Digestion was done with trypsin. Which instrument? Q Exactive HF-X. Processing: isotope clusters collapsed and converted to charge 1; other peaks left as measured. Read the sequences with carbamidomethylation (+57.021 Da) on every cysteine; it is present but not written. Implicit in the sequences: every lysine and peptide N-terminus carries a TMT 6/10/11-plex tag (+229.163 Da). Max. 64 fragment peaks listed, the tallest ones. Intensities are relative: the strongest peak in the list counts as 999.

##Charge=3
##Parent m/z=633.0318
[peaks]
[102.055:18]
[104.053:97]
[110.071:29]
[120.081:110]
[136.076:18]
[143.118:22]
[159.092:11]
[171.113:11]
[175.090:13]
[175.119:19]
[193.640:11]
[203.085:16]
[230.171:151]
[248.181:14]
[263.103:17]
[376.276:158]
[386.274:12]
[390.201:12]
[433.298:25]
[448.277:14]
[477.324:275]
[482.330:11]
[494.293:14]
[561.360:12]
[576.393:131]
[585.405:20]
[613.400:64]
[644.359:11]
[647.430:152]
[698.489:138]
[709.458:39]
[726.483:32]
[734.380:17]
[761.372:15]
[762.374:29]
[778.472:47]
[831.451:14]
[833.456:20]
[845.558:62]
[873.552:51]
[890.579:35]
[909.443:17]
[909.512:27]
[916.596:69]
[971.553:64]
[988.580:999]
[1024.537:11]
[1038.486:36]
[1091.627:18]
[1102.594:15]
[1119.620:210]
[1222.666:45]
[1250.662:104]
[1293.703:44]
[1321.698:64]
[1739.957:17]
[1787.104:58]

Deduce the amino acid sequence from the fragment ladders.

The precursor m/z of 633.0318 at charge 3+ translates to a neutral mass of 1896.074 Da.

y ladder, starting at 19.018 for water plus a proton, read from the C-terminus:
y1 376.276: +357.258 = K(+229.16)
y2 477.324: +101.048 = T
y3 576.393: +99.069 = V
y4 647.430: +71.037 = A
y5 778.472: +131.042 = M
y6 909.512: +131.040 = M
y7 1024.537: +115.025 = D
Whole peptide (MH+) minus the last y ion: 872.54 = unidentified residues

b-ion ladder, read starting at the N-terminus, from a single proton (1.007):
b1 386.274: +385.267 = R with the terminal +229.16
b3 613.400: +227.126 = tentatively A + R, or L/I + N, or Q + V, order unknown
b4 726.483: +113.083 = L/I
b5 873.552: +147.069 = F
b6 988.580: +115.028 = D
b7 1119.620: +131.040 = M
b8 1250.662: +131.042 = M
b9 1321.698: +71.036 = A
From the final b ion to the whole peptide (MH+ minus water): 557.37 = unidentified residues

These singly charged ions give only part of the sequence: R[227.126 Da]LFDMMAVTK. Each L may be isoleucine.

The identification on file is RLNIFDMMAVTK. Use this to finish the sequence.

LN weighs 227.127, for the gap of 227.126.
Calculated mass 1896.073 Da; observed 1896.074 Da.

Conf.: 99%
Fragment assignments: 104.053 -> Imm-M | 120.081 -> Imm-F | 143.118 -> internal-AV-CO | 171.113 -> internal-AV | 175.090 -> internal-MA-CO | 193.640 -> b1++ | 203.085 -> internal-MA | 230.171 -> tag ion | 263.103 -> internal-FD | 376.276 -> y1 | 386.274 -> b1 | 477.324 -> y2 | 482.330 -> b2-NH3 | 576.393 -> y3 | 585.405 -> a3 | 613.400 -> b3 | 647.430 -> y4 | 698.489 -> a4 | 709.458 -> b4-NH3 | 726.483 -> b4 | 778.472 -> y5 | 845.558 -> a5 | 873.552 -> b5 | 909.512 -> y6 | 971.553 -> b6-NH3 | 988.580 -> b6 | 1024.537 -> y7 | 1091.627 -> a7 | 1102.594 -> b7-NH3 | 1119.620 -> b7 | 1222.666 -> a8 | 1250.662 -> b8 | 1293.703 -> a9 | 1321.698 -> b9